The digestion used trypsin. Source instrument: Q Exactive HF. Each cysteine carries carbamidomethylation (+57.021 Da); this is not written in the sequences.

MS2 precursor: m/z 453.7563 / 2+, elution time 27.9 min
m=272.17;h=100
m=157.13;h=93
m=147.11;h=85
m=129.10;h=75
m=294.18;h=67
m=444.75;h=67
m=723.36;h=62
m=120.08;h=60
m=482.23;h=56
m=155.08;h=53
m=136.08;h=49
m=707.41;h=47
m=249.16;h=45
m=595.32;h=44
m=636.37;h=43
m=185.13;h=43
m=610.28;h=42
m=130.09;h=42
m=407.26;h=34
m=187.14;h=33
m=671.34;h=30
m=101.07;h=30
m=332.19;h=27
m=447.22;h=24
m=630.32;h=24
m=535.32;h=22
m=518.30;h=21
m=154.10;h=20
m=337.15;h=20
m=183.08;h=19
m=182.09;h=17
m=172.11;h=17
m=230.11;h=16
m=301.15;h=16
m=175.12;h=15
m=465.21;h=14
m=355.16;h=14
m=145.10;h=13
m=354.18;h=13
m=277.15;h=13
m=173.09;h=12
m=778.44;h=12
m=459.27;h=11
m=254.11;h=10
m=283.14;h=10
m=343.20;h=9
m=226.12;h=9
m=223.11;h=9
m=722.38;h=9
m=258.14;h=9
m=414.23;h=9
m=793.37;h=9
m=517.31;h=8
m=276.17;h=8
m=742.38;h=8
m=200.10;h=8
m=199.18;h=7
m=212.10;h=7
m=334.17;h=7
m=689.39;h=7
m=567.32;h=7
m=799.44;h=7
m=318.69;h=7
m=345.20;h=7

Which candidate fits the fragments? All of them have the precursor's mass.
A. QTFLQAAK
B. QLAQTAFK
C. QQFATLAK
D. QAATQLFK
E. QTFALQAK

The peptide is QAATQLFK (D). Ion matches (b and y): 3 for A, 3 for B, 2 for C, 9 for D and 3 for E.

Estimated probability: 99%
Fragment ions: 147.11 [y1], 129.10 [y1-H2O], 294.18 [y2], 444.75 [prec-H2O++], 120.08 [immonium F], 482.23 [b5-H2O], 155.08 [internal-AT-H2O], 707.41 [y6], 595.32 [b6-H2O], 636.37 [y5], 130.09 [y1-NH3], 407.26 [y3], 101.07 [a1], 535.32 [y4], 518.30 [y4-NH3], 183.08 [b2-NH3], 182.09 [b2-H2O], 172.11 [a2], 230.11 [internal-TQ], 301.15 [internal-ATQ], 355.16 [b4-NH3], 145.10 [internal-AT-CO], 354.18 [b4-H2O], 277.15 [y2-NH3], 173.09 [internal-AT], 778.44 [y7], 254.11 [b3-NH3], 283.14 [internal-ATQ-H2O], 343.20 [internal-TQL], 414.23 [internal-ATQL], 517.31 [y4-H2O], 276.17 [y2-H2O], 742.38 [b7-H2O], 200.10 [b2], 212.10 [internal-TQ-H2O], 689.39 [y6-H2O], 318.69 [y5++], 345.20 [y6-H2O++]
Looks chimeric with: ALLYDGQK, charge 2, m/z 454.25; its peaks: 185.13 [b2], 332.19 [y3], 447.22 [y4], 610.28 [y5], 723.36 [y6]